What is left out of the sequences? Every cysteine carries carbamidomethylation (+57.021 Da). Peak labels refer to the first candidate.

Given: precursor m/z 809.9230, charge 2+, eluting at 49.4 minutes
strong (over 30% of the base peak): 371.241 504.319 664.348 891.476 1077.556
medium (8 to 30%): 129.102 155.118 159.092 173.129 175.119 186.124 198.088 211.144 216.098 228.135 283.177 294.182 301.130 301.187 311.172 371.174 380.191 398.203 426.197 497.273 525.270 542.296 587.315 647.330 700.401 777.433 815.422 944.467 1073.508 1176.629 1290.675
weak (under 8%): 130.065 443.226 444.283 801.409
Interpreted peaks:
y1-H2O+ 129.102
W immonium 159.092
b3-H2O+ 198.088
int PL 211.144
b3+ 216.098
int IN 228.135
y2+ 294.182
int WN 301.130
b4-H2O+ 311.172
int ICP 371.174
b5-NH3+ 426.197
b5+ 443.226
y4+ 504.319
b6-NH3+ 525.270
b6+ 542.296
y5+ 664.348
y6+ 777.433
p-NH3++ 801.409
y7+ 891.476
y8+ 1077.556
y9+ 1176.629
y10+ 1290.675
Peptide: AGSINVWNICPLFK [confident]
Mods: only the fixed ones
Molecular formula: C75H115N19O19S
Mass error: -1.4 ppm
Share of listed intensity explained: 67%
Cleavages seen: 9 of 13
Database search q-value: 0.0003
From protein: Sodium- and chloride-dependent creatine transporter 1 (SLC6A8, P48029)
Location: 118-131
Precursor neutral mass: 1617.831 Da
Probable co-eluting peptide: KASAFNSWFENAEEDLTDPVR (3+), giving y1+ 175.119, y3+ 371.241, y5+ 587.315, y6+ 700.401, y7+ 815.422, y8+ 944.467, y9+ 1073.508

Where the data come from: Source organism: Homo sapiens. Experimental condition: material: lens fiber cells; extract: urea-insoluble fraction. Digestion: trypsin. Acquisition details: instrument Q Exactive, fragmentation HCD.